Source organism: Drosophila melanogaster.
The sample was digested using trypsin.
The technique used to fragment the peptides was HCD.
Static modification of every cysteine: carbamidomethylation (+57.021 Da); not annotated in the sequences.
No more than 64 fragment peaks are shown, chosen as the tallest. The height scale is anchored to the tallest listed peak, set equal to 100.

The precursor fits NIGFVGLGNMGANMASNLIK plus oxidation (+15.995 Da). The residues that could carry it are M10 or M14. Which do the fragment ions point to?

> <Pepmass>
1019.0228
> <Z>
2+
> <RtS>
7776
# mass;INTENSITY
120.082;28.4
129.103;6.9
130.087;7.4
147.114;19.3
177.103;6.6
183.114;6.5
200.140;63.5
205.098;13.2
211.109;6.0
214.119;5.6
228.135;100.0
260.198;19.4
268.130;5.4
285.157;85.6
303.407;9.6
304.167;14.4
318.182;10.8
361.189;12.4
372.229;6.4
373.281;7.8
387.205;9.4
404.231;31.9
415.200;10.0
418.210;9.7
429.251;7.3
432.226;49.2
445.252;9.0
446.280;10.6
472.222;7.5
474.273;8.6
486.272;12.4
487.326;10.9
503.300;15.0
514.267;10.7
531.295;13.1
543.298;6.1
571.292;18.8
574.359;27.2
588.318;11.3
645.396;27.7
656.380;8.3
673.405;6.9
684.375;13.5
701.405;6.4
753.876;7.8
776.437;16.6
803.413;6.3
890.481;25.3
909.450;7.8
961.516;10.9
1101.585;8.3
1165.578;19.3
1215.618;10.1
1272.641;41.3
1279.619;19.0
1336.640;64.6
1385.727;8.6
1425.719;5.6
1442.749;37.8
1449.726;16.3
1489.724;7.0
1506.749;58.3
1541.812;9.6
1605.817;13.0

Localized to M10: NIGFVGLGNM[+15.9949]GANMASNLIK. ion(s): y7 at 776.437, y8 at 890.481 and y9 at 961.516 | fits: M10 | does not fit: M14.

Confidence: 99%
Identified fragments: immonium F = 120.082; y1-18 = 129.103; y1-17 = 130.087; y1 = 147.114; internal GF-28 = 177.103; a2 = 200.140; internal GF = 205.098; b2-17 = 211.109; b2 = 228.135; y2 = 260.198; b3-17 = 268.130; b3 = 285.157; internal GFV = 304.167; internal IGF = 318.182; internal GFVG = 361.189; y3 = 373.281; a4 = 404.231; b4-17 = 415.200; b4 = 432.226; y4 = 487.326; a5 = 503.300; b5-17 = 514.267; b5 = 531.295; b6-17 = 571.292; y5 = 574.359; b6 = 588.318; y6 = 645.396; a7 = 673.405; b7-17 = 684.375; b7 = 701.405; y15(2+) = 753.876; y7 = 776.437; y16(2+) = 803.413; y8 = 890.481; y9 = 961.516; y11-64 = 1101.585; y11 = 1165.578; y12-64 = 1215.618; y13-64 = 1272.641; y12 = 1279.619; y13 = 1336.640; y14-64 = 1385.727; y15-64 = 1442.749; y14 = 1449.726; y15-17 = 1489.724; y15 = 1506.749; y16-64 = 1541.812; y16 = 1605.817